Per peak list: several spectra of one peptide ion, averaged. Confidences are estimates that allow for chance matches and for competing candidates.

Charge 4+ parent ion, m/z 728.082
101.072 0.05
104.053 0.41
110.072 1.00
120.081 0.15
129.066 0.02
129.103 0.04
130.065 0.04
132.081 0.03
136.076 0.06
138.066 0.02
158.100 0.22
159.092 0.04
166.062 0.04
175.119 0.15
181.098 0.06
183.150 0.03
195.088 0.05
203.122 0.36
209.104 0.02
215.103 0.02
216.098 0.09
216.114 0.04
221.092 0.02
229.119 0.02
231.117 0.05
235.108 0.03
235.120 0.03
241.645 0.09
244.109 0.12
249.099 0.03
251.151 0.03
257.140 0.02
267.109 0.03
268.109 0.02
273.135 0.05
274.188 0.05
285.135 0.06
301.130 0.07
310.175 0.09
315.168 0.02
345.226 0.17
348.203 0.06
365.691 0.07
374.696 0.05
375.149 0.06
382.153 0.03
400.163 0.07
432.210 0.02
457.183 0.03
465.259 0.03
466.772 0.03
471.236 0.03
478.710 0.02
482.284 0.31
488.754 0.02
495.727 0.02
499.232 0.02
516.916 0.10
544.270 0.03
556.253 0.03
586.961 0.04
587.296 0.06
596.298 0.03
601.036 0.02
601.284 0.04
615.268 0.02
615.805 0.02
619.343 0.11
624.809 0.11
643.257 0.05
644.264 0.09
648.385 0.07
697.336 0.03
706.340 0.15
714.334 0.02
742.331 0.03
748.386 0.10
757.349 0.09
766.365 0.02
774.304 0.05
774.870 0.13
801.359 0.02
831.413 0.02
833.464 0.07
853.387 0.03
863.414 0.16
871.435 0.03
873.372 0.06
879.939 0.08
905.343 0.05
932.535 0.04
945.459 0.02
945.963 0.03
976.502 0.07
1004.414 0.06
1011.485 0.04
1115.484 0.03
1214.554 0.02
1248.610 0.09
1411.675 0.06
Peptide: MVDFHGWMM[Oxidation]PLHYGSQIDEHHAVR
Probability correct: 60%
Other contenders: MVDFHGWM[Oxidation]MPLHYGSQIDEHHAVR 35%
The fragments leave the site open.
Source protein: Aminomethyltransferase (gcvT, P27248) | Organism: Escherichia coli
Fragment matches for the first candidate: y1 (175.12); y2 (274.19); y3 (345.23); y4 (482.28); y4++ (241.65); y5 (619.34); y5++ (310.18); y6 (748.39); y6++ (374.70); y7 (863.41); y7++ (432.21); y8 (976.50); y8++ (488.75); y10++ (596.30); y11 (1248.61); y11++ (624.81); y12 (1411.68); y12++ (706.34); y13++ (774.87); y13+++ (516.92); y14++ (831.41); y15++ (879.94); y15+++ (586.96); b2 (231.12); b7 (873.37); b8 (1004.41); y4-NH3 (465.26); y6-H2O++ (365.69); y9-NH3++ (544.27); y10-H2O++ (587.30); y11-H2O++ (615.81); y12-H2O++ (697.34); a2 (203.12); int. HG (195.09); int. HA (209.10); int. VD (215.10); int. SQ (216.10); int. GW-CO (216.11); int. YG (221.09); int. ID (229.12); int. GW (244.11); int. EH-H2O (249.10); int. LH (251.15); int. FH-CO (257.14); int. EH (267.11); int. HY-CO (273.14); int. FH (285.14); int. HY (301.13); int. PLH (348.20); int. GWM (375.15); int. DFH (400.16); int. DFHG (457.18); int. LHYG (471.24); int. VDFH (499.23); imm Q (101.07); imm M (104.05); imm H (110.07); imm F (120.08); imm Y (136.08); imm W (159.09)

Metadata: The sample originates from Escherichia coli. Fragment ions were generated by HCD.